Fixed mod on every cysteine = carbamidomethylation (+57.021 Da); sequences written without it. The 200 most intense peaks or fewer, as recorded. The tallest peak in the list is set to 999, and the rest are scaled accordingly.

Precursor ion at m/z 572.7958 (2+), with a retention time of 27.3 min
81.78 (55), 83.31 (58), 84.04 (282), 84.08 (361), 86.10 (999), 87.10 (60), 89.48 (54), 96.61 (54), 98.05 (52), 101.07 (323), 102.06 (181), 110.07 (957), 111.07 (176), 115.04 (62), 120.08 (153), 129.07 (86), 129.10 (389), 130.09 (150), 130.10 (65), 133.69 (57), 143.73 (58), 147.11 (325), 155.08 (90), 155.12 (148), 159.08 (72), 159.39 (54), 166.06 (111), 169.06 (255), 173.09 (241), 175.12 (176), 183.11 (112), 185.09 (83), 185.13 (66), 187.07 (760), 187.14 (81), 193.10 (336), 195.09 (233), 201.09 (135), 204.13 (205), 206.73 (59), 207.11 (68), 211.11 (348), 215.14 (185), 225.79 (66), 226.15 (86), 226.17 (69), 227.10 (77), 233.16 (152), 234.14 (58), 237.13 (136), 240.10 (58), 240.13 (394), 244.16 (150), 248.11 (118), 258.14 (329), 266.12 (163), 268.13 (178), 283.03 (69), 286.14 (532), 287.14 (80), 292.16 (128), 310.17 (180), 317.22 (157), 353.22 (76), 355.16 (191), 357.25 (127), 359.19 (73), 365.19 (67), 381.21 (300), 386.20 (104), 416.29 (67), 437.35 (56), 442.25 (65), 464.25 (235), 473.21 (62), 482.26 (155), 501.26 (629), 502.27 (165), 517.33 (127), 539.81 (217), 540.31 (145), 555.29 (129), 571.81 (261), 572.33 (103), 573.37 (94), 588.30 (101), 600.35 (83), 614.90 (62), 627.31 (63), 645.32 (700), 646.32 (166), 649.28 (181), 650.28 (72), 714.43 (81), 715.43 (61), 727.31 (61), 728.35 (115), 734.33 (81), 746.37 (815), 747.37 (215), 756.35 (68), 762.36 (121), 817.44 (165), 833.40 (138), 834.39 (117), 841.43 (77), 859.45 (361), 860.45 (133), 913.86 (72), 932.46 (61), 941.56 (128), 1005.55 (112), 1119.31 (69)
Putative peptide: EGVLTGSPEQK
Conf.: 99%
Could also be: none
Modifications: none
Precursor mass error: -0.1 ppm
From protein: GCN1 activator of EIF2AK4 (GCN1, A0A671VTA2)
Protein positions: 2258-2268
Taxon: Sparus aurata
Observed mass: 1143.577 Da
Ions assigned: Imm-E-H2O (84.04) | Imm-K-NH3 (84.08) | Imm-L/I (86.10) | Imm-L/I M+1 (87.10) | Imm-Q (101.07) | a1 (102.06) | y1-H2O (129.10) | y1-NH3 (130.09) | y1 (147.11) | a2 (159.08) | b2-H2O (169.06) | b2 (187.07) | a3 (258.14) | b3-H2O (268.13) | b3 (286.14) | b3 M+1 (287.14) | PEQ internal (355.16) | LTGS internal (359.19) | b4-H2O (381.21) | y3-H2O (386.20) | b5-H2O (482.26) | y4 (501.26) | y4 M+1 (502.27) | y5 (588.30) | y6-H2O (627.31) | y6 (645.32) | y6 M+1 (646.32) | y7-H2O (728.35) | y7 (746.37) | y7 M+1 (747.37) | y8-H2O (841.43) | y8 (859.45) | y8 M+1 (860.45)
Probable co-eluting peptide: AEQGDGATVLGK/2 at m/z 573.29, with b2 (201.09) | y2 (204.13) | y3 (317.22) | y4 (416.29) | y5 (517.33) | y9 (817.44)

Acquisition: The sample originates from Sparus aurata. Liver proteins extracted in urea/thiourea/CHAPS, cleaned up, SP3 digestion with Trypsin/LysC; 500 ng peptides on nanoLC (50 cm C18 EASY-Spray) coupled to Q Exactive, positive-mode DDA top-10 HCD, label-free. Proteins were proteolysed with trypsin. For these measurements the instrument was Q Exactive.